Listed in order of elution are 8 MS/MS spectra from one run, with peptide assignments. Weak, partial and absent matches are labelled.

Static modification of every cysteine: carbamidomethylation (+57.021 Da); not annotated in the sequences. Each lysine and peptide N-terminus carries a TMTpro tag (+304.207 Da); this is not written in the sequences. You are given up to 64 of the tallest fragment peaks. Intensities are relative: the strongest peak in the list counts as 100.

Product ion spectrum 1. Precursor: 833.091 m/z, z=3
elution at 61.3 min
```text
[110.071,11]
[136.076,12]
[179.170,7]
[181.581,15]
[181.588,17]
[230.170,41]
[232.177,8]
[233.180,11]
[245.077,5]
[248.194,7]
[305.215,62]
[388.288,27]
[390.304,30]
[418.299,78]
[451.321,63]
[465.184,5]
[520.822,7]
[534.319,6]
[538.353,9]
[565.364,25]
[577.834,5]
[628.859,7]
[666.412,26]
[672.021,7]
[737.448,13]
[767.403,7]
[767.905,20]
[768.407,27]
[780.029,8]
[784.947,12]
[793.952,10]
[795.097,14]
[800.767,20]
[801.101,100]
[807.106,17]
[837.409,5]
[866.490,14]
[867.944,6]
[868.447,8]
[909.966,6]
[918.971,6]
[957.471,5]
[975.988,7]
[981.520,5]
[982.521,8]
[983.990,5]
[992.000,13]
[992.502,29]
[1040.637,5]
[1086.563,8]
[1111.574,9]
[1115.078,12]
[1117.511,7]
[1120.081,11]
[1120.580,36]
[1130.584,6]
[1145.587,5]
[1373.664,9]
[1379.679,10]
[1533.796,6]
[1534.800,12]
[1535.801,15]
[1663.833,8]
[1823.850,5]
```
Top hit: IPS(+79.97)RNNVSTYDEATNK
Chance of being right: 80%
Other contenders: IPSRNNVS(+79.97)TYDEATNK (confidence 20%)
From protein: Phosphoenolpyruvate carboxylase (PF3D7_1426700, Q8ILJ7)
Marked peaks (first sequence): 451.321 = y1; 565.364 = y2; 666.412 = y3; 737.448 = y4; 866.490 = y5; 981.520 = y6; 418.299 = b1; 534.319 = b7-H3PO4^2+; 577.834 = b8-H3PO4^2+; 1533.796 = b11-H3PO4; 767.403 = b11-H3PO4^2+; 390.304 = a1; 136.076 = immonium Y; 305.215 = whole tag

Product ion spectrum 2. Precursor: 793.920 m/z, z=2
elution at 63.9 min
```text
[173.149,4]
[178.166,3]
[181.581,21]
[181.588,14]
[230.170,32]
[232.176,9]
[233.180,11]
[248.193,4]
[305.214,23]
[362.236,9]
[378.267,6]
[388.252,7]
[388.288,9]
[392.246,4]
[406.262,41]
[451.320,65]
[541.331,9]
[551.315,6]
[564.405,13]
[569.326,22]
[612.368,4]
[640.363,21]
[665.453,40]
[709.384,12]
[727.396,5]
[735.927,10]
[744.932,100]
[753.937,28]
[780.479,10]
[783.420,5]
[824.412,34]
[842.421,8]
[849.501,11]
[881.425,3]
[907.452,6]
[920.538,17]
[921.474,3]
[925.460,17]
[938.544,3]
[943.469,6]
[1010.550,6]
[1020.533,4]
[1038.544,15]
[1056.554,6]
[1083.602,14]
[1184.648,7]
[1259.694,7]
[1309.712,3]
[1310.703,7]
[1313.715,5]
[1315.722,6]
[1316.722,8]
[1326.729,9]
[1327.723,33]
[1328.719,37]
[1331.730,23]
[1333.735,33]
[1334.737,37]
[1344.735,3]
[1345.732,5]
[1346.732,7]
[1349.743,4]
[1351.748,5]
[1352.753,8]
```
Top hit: TYAS(+79.97)DTIK
Chance of being right: 90%
Other contenders: TYASDT(+79.97)IK (confidence 5%)
Mods: phosphorylation on S4; Molecular formula: C55[13C]14H114N11[15N]4O24P; Monoisotopic mass: 1585.8250 Da; From protein: Replication factor C subunit 1 (PF3D7_0219600, O96271)
Marked peaks (first sequence): 451.320 = y1; 564.405 = y2; 665.453 = y3; 780.479 = y4; 406.262 = b1; 569.326 = b2; 640.363 = b3; 849.501 = y5-H3PO4; 920.538 = y6-H3PO4; 1083.602 = y7-H3PO4; 551.315 = b2-H2O; 709.384 = b4-H3PO4; 824.412 = b5-H3PO4; 925.460 = b6-H3PO4; 1038.544 = b7-H3PO4; 378.267 = a1; 541.331 = a2; 612.368 = a3; 744.932 = precursor-H3PO4^2+; 305.214 = whole tag

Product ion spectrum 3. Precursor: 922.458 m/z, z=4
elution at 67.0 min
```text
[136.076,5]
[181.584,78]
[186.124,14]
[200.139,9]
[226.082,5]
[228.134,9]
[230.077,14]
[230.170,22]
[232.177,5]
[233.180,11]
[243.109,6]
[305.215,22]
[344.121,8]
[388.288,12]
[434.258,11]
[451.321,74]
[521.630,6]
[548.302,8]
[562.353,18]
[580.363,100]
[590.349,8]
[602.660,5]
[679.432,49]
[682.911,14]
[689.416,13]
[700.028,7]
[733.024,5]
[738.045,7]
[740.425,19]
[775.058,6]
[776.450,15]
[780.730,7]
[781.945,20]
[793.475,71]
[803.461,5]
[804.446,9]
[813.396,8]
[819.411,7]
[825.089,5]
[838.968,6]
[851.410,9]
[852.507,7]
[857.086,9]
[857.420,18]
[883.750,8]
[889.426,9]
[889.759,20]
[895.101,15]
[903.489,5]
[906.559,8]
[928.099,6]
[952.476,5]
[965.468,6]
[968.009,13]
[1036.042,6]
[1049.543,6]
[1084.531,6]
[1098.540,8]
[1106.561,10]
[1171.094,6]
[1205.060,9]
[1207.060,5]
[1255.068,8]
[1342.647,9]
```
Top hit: ENIKRDDT(+79.97)NEEYNQNDNINVEK
Chance of being right: 99%
Other contenders: none
Mods: phosphorylation on T8; Molecular formula: C133[13C]21H248N37[15N]6O58P; Monoisotopic mass: 3685.8043 Da; From protein: Ubiquitin-conjugating enzyme E2, putative (PF3D7_1243700, Q8I4Z3)
Marked peaks: 451.321 = y1; 580.363 = y2; 679.432 = y3; 793.475 = y4; 906.559 = y5; 434.258 = b1; 548.302 = b2; 682.911 = b6^2+; 740.425 = b7^2+; 952.476 = b10^2+; 813.396 = b14^3+; 851.410 = b15^3+; 562.353 = y2-H2O; 776.450 = y4-NH3; 819.411 = y11-NH3^2+; 781.945 = b8-H3PO4^2+; 838.968 = b9-H3PO4^2+; 903.489 = b10-H3PO4^2+; 968.009 = b11-H3PO4^2+; 1049.543 = b12-H3PO4^2+; 1106.561 = b13-H3PO4^2+; 200.139 = internal-NI-CO; 228.134 = internal-NI; 230.077 = internal-ND; 243.109 = internal-NQ; 344.121 = internal-NDN; 136.076 = immonium Y; 305.215 = whole tag

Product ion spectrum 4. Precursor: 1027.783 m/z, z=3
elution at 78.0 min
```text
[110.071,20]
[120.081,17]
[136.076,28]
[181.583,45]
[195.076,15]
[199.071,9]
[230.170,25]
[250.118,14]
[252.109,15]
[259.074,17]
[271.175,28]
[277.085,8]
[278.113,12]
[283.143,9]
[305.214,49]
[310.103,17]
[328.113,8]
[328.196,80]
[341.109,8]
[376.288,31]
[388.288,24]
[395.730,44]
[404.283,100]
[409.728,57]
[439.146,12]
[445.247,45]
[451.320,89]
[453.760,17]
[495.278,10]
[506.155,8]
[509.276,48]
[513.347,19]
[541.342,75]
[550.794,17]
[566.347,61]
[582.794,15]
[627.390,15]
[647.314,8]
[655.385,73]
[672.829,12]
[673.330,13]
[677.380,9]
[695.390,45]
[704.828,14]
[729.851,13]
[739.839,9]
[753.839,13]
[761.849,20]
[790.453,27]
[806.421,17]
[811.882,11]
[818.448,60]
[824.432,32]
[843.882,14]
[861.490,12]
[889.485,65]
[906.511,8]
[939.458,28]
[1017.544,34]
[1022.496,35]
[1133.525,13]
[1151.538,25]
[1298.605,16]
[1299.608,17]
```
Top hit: VHNYAQM(+15.99)EDNYFET(+79.97)DEEDK
Chance of being right: 99%
Other contenders: none
Mods: oxidation on M7 and phosphorylation on T14; Molecular formula: C117[13C]14H192N27[15N]4O50PS; Monoisotopic mass: 3080.3244 Da; From protein: Chromodomain-helicase-DNA-binding protein 1 homolog, putative (PF3D7_1023900, Q8IJG6)
Marked peaks: 451.320 = y1; 566.347 = y2; 695.390 = y3; 824.432 = y4; 939.458 = y5; 404.283 = b1; 541.342 = b2; 271.175 = b2^2+; 655.385 = b3; 328.196 = b3^2+; 818.448 = b4; 409.728 = b4^2+; 889.485 = b5; 445.247 = b5^2+; 1017.544 = b6; 509.276 = b6^2+; 582.794 = b7^2+; 647.314 = b8^2+; 704.828 = b9^2+; 761.849 = b10^2+; 677.380 = y3-H2O; 806.421 = y4-H2O; 1022.496 = y6-H3PO4; 1151.538 = y7-H3PO4; 1298.605 = y8-H3PO4; 376.288 = a1; 513.347 = a2; 627.390 = a3; 790.453 = a4; 861.490 = a5; 250.118 = internal-NY-CO; 252.109 = internal-HN; 259.074 = internal-M(+15.99)E-H2O; 277.085 = internal-M(+15.99)E; 278.113 = internal-NY; 506.155 = internal-M(+15.99)EDN; 110.071 = immonium H; 120.081 = immonium F; 136.076 = immonium Y; 305.214 = whole tag; 1299.608 = y8-H3PO4 iso1

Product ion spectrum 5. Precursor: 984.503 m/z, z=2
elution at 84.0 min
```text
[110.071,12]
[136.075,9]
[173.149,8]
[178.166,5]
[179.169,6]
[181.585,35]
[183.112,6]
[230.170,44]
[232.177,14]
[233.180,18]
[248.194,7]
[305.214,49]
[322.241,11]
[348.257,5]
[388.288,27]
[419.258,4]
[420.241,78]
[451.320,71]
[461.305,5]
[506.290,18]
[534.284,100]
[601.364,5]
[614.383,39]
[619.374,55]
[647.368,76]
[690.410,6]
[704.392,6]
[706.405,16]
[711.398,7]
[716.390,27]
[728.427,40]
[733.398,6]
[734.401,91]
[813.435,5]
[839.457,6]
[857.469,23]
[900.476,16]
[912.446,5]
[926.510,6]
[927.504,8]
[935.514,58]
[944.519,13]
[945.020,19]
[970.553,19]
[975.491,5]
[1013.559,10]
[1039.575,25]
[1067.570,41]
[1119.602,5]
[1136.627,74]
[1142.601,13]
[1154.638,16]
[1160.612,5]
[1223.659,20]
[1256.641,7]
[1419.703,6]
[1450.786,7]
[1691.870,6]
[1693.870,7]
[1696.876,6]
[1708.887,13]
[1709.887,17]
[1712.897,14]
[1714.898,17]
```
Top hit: DNISPS(+79.97)LENYK
Chance of being right: 98%
Other contenders: none
Mods: phosphorylation on S6; Molecular formula: C71[13C]14H137N16[15N]4O30P; Monoisotopic mass: 1966.9898 Da; From protein: CDC73 domain-containing protein, putative (PF3D7_0520700, Q8I3Q4)
Marked peaks: 451.320 = y1; 614.383 = y2; 728.427 = y3; 857.469 = y4; 970.553 = y5; 420.241 = b1; 534.284 = b2; 647.368 = b3; 734.401 = b4; 711.398 = y3-NH3; 839.457 = y4-H2O; 1039.575 = y6-H3PO4; 1136.627 = y7-H3PO4; 1223.659 = y8-H3PO4; 1450.786 = y10-H3PO4; 716.390 = b4-H2O; 813.435 = b5-H2O; 900.476 = b6-H3PO4; 1013.559 = b7-H3PO4; 1142.601 = b8-H3PO4; 1256.641 = b9-H3PO4; 1419.703 = b10-H3PO4; 506.290 = a2; 619.374 = a3; 706.405 = a4; 935.514 = precursor-H3PO4^2+; 975.491 = precursor-H2O^2+; 136.075 = immonium Y; 305.214 = whole tag

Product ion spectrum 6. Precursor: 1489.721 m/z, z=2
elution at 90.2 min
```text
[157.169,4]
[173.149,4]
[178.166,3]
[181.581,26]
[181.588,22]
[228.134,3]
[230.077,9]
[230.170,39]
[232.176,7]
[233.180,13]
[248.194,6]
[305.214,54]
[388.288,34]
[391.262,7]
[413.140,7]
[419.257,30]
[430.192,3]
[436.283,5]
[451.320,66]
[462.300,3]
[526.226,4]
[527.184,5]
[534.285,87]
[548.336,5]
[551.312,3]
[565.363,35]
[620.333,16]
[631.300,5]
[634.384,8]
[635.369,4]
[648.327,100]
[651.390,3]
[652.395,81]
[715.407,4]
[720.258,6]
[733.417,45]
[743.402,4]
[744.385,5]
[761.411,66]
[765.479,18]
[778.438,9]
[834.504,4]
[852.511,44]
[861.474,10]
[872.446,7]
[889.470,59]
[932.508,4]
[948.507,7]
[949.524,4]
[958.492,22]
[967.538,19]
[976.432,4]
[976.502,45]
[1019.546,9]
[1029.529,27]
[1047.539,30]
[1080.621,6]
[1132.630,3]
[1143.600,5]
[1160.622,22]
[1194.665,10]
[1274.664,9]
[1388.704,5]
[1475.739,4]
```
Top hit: NDNIQSAINNS(+79.97)NDNLDSISNK
Chance of being right: 99%
Other contenders: none
Mods: phosphorylation on S11; Molecular formula: C106[13C]14H199N32[15N]4O49P; Monoisotopic mass: 2977.4275 Da; From protein: Uncharacterized protein (PF3D7_1442400, Q8IL47)
Marked peaks: 451.320 = y1; 565.363 = y2; 652.395 = y3; 765.479 = y4; 852.511 = y5; 967.538 = y6; 1080.621 = y7; 1194.665 = y8; 419.257 = b1; 534.285 = b2; 648.327 = b3; 761.411 = b4; 889.470 = b5; 976.502 = b6; 1047.539 = b7; 1160.622 = b8; 1274.664 = b9; 1388.704 = b10; 548.336 = y2-NH3; 634.384 = y3-H2O; 635.369 = y3-NH3; 834.504 = y5-H2O; 949.524 = y6-H2O; 631.300 = b3-NH3; 743.402 = b4-H2O; 744.385 = b4-NH3; 872.446 = b5-NH3; 958.492 = b6-H2O; 1029.529 = b7-H2O; 1143.600 = b8-NH3; 391.262 = a1; 620.333 = a3; 733.417 = a4; 861.474 = a5; 948.507 = a6; 1019.546 = a7; 1132.630 = a8; 228.134 = internal-NI; 230.077 = internal-DN; 430.192 = internal-NLDS; 305.214 = whole tag

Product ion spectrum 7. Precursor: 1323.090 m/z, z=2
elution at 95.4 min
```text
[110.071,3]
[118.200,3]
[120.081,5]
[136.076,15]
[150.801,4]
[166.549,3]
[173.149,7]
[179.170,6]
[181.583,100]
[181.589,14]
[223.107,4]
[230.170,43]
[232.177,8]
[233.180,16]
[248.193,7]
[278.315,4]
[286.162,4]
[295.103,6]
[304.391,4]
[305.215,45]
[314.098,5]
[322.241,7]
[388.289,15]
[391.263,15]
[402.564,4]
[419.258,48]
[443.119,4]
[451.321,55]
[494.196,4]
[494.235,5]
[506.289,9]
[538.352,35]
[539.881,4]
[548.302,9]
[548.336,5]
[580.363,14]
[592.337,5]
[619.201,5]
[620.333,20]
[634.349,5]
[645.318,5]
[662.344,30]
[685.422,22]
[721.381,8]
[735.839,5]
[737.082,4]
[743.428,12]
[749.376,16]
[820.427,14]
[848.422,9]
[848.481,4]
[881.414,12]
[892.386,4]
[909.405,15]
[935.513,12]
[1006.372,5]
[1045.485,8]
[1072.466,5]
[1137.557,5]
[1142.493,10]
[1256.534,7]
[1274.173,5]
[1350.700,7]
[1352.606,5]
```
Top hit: NSNECYS(+79.97)GGIEDSYFSK
Chance of being right: 95%
Other contenders: none
Mods: phosphorylation on S7; Molecular formula: C98[13C]14H168N23[15N]4O42PS; Monoisotopic mass: 2644.1650 Da; From protein: Ubiquitin-like protein, putative (PF3D7_0922100, Q8I2T2)
Marked peaks: 451.321 = y1; 538.352 = y2; 685.422 = y3; 848.481 = y4; 935.513 = y5; 419.258 = b1; 506.289 = b2; 620.333 = b3; 749.376 = b4; 909.405 = b5; 1072.466 = b6; 892.386 = b5-NH3; 391.263 = a1; 592.337 = a3; 721.381 = a4; 881.414 = a5; 120.081 = immonium F; 136.076 = immonium Y; 305.215 = whole tag

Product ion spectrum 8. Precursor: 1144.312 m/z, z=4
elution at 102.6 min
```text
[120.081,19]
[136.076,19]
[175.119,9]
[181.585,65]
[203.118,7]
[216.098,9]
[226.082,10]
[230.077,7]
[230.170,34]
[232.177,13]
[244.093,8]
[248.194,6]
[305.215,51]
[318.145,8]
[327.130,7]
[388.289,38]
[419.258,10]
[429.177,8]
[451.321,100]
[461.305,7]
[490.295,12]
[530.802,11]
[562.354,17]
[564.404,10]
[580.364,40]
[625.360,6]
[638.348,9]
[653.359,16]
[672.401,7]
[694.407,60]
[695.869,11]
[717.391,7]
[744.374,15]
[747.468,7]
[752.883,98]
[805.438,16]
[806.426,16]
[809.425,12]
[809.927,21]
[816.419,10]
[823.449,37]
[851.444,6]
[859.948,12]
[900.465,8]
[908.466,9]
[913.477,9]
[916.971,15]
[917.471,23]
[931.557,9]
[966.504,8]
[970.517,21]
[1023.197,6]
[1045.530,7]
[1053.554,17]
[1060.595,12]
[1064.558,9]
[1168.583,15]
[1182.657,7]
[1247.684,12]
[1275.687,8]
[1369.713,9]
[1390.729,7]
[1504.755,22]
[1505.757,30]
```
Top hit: VREIEESQNDITNVKEEDTIDNQDT(+79.97)FENEK
Chance of being right: 95%
Other contenders: none
Mods: phosphorylation on T25; Molecular formula: C171[13C]21H309N44[15N]6O75P; Monoisotopic mass: 4573.2167 Da; From protein: Translation initiation factor eIF2B subunit epsilon (PF3D7_1213900, A0A144A0U7)
Marked peaks: 451.321 = y1; 580.364 = y2; 694.407 = y3; 823.449 = y4; 970.517 = y5; 931.557 = b5; 1060.595 = b6; 530.802 = b6^2+; 1275.687 = b8; 638.348 = b8^2+; 1504.755 = b10; 752.883 = b10^2+; 809.425 = b11^2+; 859.948 = b12^2+; 916.971 = b13^2+; 966.504 = b14^2+; 1182.657 = b15^2+; 562.354 = y2-H2O; 805.438 = y4-H2O; 806.426 = y4-NH3; 1053.554 = y6-H3PO4; 1168.583 = y7-H3PO4; 672.401 = b3-NH3; 744.374 = b10-NH3^2+; 851.444 = b12-NH3^2+; 908.466 = b13-NH3^2+; 216.098 = internal-SQ; 230.077 = internal-ND; 244.093 = internal-QD; 747.468 = internal-TNVK; 120.081 = immonium F; 305.215 = whole tag; 809.927 = b11^2+ iso1; 917.471 = b13^2+ iso1; 1505.757 = b10 iso1

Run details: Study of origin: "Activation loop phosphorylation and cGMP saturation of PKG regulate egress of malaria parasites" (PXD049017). The sample is from Plasmodium falciparum 3D7. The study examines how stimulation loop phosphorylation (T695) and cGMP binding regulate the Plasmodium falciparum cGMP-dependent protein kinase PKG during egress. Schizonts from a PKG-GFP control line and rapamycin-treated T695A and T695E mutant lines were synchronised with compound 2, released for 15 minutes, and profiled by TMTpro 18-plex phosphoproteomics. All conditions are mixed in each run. Sample details: strain: 3D7; material: schizonts; treatment: compound 2 for 2 h then washout for 15 min; extract: phosphopeptides (SMOAC TiO2 and Fe-NTA), high pH reversed-phase fraction; tmt mix: PKG-GFP control, pkg T695A and pkg T695E lines (rapamycin treated), 3 biological x 2 technical replicates; fraction: 4. Proteolysis was carried out with trypsin. Instrument used: Orbitrap Eclipse. Fragmentation used: HCD.